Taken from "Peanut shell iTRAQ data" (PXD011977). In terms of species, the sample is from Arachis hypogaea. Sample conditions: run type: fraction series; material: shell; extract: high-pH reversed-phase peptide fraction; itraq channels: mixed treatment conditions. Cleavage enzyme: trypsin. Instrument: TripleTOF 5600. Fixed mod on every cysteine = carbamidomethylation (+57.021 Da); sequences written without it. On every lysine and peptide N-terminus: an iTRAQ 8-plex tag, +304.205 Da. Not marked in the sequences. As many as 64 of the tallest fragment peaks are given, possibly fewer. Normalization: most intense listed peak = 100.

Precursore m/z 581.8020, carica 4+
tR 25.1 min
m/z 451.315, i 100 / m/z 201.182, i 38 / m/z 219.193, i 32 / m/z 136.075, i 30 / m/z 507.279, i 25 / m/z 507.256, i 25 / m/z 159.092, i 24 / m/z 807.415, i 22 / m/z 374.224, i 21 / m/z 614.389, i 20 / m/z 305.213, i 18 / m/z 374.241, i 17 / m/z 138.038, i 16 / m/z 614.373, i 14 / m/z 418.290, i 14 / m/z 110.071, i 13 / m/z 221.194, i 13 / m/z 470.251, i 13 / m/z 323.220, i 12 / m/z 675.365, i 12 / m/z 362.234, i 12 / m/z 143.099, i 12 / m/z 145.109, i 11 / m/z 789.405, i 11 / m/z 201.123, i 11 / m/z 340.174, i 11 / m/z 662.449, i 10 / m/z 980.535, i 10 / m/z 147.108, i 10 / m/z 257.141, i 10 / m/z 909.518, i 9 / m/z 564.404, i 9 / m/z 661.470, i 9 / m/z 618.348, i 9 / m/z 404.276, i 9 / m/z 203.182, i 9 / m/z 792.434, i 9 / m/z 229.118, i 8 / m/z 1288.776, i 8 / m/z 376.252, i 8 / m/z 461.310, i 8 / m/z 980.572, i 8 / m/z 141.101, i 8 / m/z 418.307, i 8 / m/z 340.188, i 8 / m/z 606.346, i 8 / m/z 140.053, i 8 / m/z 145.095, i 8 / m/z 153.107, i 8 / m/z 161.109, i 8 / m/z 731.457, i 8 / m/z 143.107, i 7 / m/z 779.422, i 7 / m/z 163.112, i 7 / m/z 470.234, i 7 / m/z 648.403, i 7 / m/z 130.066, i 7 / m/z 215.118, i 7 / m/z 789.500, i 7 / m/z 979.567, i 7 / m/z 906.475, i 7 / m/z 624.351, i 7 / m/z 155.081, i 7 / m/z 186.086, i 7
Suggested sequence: SDVSNVVNADEFEYK
Est. probability: 0.90
Other possibilities: none in contention
Mods: only the fixed ones; Chemical formula: C88[13C]14H158N24[15N]2O35; Cleavages seen: 6 of 14; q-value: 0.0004; Species: Arachis hypogaea; Residues the ladder does not order: S1-D2, S4-N5, V7-E13
Peak annotations:
m/z 451.315, i 100, annotation y_1 / m/z 201.182, i 38, annotation ? / m/z 219.193, i 32, annotation ? / m/z 136.075, i 30, annotation Y immonium / m/z 507.279, i 25, annotation b_2 / m/z 507.256, i 25, annotation ? / m/z 159.092, i 24, annotation ? / m/z 807.415, i 22, annotation b_5 / m/z 374.224, i 21, annotation ? / m/z 614.389, i 20, annotation y_2 / m/z 305.213, i 18, annotation cleaved tag / m/z 374.241, i 17, annotation ? / m/z 138.038, i 16, annotation ? / m/z 614.373, i 14, annotation ? / m/z 418.290, i 14, annotation ? / m/z 110.071, i 13, annotation ? / m/z 221.194, i 13, annotation ? / m/z 470.251, i 13, annotation ? / m/z 323.220, i 12, annotation ? / m/z 675.365, i 12, annotation b_4-H2O / m/z 362.234, i 12, annotation ? / m/z 143.099, i 12, annotation ? / m/z 145.109, i 11, annotation ? / m/z 789.405, i 11, annotation b_5-H2O / m/z 201.123, i 11, annotation ? / m/z 340.174, i 11, annotation ? / m/z 662.449, i 10, annotation ? / m/z 980.535, i 10, annotation ? / m/z 147.108, i 10, annotation ? / m/z 257.141, i 10, annotation ? / m/z 909.518, i 9, annotation ? / m/z 564.404, i 9, annotation ? / m/z 661.470, i 9, annotation ? / m/z 618.348, i 9, annotation ? / m/z 404.276, i 9, annotation ? / m/z 203.182, i 9, annotation ? / m/z 792.434, i 9, annotation ? / m/z 229.118, i 8, annotation ? / m/z 1288.776, i 8, annotation ? / m/z 376.252, i 8, annotation ? / m/z 461.310, i 8, annotation ? / m/z 980.572, i 8, annotation ? / m/z 141.101, i 8, annotation ? / m/z 418.307, i 8, annotation ? / m/z 340.188, i 8, annotation ? / m/z 606.346, i 8, annotation b_3 / m/z 140.053, i 8, annotation ? / m/z 145.095, i 8, annotation ? / m/z 153.107, i 8, annotation ? / m/z 161.109, i 8, annotation ? / m/z 731.457, i 8, annotation ? / m/z 143.107, i 7, annotation ? / m/z 779.422, i 7, annotation a_5 / m/z 163.112, i 7, annotation ? / m/z 470.234, i 7, annotation ? / m/z 648.403, i 7, annotation ? / m/z 130.066, i 7, annotation ? / m/z 215.118, i 7, annotation ? / m/z 789.500, i 7, annotation ? / m/z 979.567, i 7, annotation ? / m/z 906.475, i 7, annotation b_6 / m/z 624.351, i 7, annotation ? / m/z 155.081, i 7, annotation ? / m/z 186.086, i 7, annotation ?